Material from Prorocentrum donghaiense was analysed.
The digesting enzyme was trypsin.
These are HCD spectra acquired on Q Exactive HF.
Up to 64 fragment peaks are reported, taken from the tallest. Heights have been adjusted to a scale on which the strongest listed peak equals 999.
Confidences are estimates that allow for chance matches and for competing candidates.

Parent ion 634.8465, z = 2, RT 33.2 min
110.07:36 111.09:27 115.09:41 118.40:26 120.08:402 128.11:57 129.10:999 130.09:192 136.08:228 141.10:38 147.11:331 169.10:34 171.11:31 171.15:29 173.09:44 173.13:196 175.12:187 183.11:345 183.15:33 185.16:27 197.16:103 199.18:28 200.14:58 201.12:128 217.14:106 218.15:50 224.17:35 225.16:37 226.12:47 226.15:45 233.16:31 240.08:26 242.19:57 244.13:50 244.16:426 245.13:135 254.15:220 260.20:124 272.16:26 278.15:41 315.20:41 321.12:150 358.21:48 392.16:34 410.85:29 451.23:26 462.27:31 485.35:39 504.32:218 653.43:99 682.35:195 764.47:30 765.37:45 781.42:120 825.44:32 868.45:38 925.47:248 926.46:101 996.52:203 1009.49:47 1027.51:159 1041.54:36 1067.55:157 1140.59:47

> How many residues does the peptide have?
Number of residues: 11.

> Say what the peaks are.
120.08 -> imm F, 129.10 -> y(1)-H2O+, 130.09 -> y(1)-NH3+, 136.08 -> imm Y, 147.11 -> y(1)+, 224.17 -> b(2)-H2O+, 225.16 -> b(2)-NH3+, 242.19 -> b(2)+, 260.20 -> y(2)+, 358.21 -> PFL internal, 504.32 -> y(4)+, 765.37 -> b(7)+, 825.44 -> y(7)+, 1009.49 -> b(9)+, 1027.51 -> y(9)+, 1140.59 -> y(10)+

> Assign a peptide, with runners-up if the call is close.
1. KLSDASYPFLK (confidence 99%)
Likely also present: VTAAGSVSAYVSR/2 at m/z 634.34, with 175.12 -> y(1)+, 201.12 -> b(2)+, 272.16 -> b(3)+, 682.35 -> y(6)+, 781.42 -> y(7)+, 868.45 -> y(8)+, 925.47 -> y(9)+, 1067.55 -> y(11)+